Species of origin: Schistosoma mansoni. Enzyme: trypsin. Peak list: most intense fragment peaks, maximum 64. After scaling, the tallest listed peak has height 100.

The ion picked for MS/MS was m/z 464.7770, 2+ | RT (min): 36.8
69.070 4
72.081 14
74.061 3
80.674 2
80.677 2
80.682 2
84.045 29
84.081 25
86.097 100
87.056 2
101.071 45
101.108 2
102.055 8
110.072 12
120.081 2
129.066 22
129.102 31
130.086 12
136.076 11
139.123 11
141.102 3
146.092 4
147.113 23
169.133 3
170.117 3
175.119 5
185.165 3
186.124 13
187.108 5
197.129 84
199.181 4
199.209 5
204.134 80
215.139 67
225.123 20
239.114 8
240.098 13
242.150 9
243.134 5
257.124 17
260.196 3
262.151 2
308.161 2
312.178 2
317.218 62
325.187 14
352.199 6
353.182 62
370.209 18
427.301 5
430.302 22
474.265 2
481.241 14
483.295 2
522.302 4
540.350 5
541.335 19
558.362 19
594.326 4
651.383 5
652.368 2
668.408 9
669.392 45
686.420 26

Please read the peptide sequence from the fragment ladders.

The precursor ion (m/z 464.7770, charge 2+) has a neutral mass of 927.539 Da.

For the y series, read from the C-terminus and start from water plus a proton (19.018):
y1 147.113: +128.095 = K
y2 204.134: +57.021 = G
y3 317.218: +113.084 = L/I
y4 430.302: +113.084 = L/I
y5 558.362: +128.060 = Q
y6 686.420: +128.058 = Q
What is left from the last y ion to MH+: 242.13 = a gap (could be E + L/I, or K + N, in either order)

Result: [gap 242.13]QQLLGK, incomplete where a mass is shown. Leu and Ile weigh the same, so both are written L.

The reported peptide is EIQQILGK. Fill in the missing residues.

The gap of 242.13 is EI, calculated 242.127.
Its calculated mass is 927.539 Da, and the precursor gives 927.539.

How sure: 0.99
Explained peaks: imm(E-H2O) 84.05, imm(K-NH3) 84.08, imm(L/I) 86.10, imm(Q) 101.07, imm(K) 101.11, a1+ 102.06, y1-H2O+ 129.10, y1-NH3+ 130.09, y1+ 147.11, y2-H2O+ 186.12, y2-NH3+ 187.11, y2+ 204.13, a2+ 215.14, b2-H2O+ 225.12, internal IQ 242.15, b2+ 243.13, internal QQ 257.12, y3+ 317.22, b3-H2O+ 353.18, internal IQQ 370.21, y4+ 430.30, b4-H2O+ 481.24, internal IQQI 483.30, y5-NH3+ 541.34, y5+ 558.36, b5-H2O+ 594.33, y6-NH3+ 669.39, y6+ 686.42